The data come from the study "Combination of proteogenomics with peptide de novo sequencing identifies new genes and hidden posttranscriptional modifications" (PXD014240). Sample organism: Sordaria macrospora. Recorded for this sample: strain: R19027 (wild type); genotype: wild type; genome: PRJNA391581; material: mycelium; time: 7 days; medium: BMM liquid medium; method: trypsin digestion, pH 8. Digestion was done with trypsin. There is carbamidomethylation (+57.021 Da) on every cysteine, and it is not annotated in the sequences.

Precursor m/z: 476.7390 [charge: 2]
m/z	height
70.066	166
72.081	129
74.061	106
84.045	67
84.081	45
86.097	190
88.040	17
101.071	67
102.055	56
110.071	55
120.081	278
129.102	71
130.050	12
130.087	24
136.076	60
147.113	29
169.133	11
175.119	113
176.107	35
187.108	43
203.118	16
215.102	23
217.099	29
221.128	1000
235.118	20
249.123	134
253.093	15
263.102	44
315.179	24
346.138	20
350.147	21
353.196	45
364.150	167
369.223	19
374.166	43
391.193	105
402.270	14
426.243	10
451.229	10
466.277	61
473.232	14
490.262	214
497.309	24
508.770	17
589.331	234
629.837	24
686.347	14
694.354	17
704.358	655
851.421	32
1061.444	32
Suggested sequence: TFDVVSER
Confidence: confident, 99%
Mods: none
Theoretical neutral mass: 951.4662 Da
Matched intensity: 75%
Bonds covered: 6 of 7
Residues the ladder does not order: S6-E7
Fragment assignments: 175.119 (y1+), 391.193 (y3+), 490.262 (y4+), 589.331 (y5+), 704.358 (y6+), 851.421 (y7+), 249.123 (b2+), 364.150 (b3+), 374.166 (y3-NH3+), 473.232 (y4-NH3+), 686.347 (y6-H2O+), 346.138 (b3-H2O+), 74.061 (a1+), 221.128 (a2+), 187.108 (internal VS), 215.102 (internal DV), 263.102 (internal FD), 72.081 (V immonium), 84.045 (E-H2O immonium), 88.040 (D immonium), 102.055 (E immonium), 120.081 (F immonium)